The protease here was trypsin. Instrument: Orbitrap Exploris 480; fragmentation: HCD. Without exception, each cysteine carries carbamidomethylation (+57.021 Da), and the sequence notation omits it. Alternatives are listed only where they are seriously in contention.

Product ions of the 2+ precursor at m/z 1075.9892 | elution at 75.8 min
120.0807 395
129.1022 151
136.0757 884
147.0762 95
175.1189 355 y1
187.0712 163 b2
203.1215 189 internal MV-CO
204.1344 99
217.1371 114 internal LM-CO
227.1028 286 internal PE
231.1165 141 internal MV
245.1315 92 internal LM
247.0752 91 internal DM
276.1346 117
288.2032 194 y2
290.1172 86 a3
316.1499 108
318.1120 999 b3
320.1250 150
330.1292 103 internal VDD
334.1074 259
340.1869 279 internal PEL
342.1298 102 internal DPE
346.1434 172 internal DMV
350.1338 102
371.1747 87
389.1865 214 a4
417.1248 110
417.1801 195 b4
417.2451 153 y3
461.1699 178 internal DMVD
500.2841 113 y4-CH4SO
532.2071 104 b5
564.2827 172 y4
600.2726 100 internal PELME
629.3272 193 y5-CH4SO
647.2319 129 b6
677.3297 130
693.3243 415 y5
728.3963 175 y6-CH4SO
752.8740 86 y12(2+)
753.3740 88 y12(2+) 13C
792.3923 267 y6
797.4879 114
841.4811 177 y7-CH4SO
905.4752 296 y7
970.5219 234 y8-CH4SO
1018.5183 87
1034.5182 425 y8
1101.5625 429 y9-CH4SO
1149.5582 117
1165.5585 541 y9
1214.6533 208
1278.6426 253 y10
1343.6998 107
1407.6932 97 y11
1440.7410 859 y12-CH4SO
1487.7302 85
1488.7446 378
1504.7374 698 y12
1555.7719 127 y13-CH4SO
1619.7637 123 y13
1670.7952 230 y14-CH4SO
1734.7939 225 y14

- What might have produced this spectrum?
  ADMVDDPELMELVEM[+15.9949]EIR
Assignment confidence: high, 99%

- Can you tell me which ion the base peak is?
  The ion b3 gives the peak at m/z 318.1120; it corresponds to the first 3 residues (ADM), charge 1+.

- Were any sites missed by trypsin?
  No site was missed.

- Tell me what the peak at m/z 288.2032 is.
  Ion y2 is the peak at m/z 288.2032: the last 2 residues (IR), charge 1+.

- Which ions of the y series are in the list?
  y1, y2, y3, y4, y5, y6, y7, y8, y9, y10, y11, y12, y13 and y14.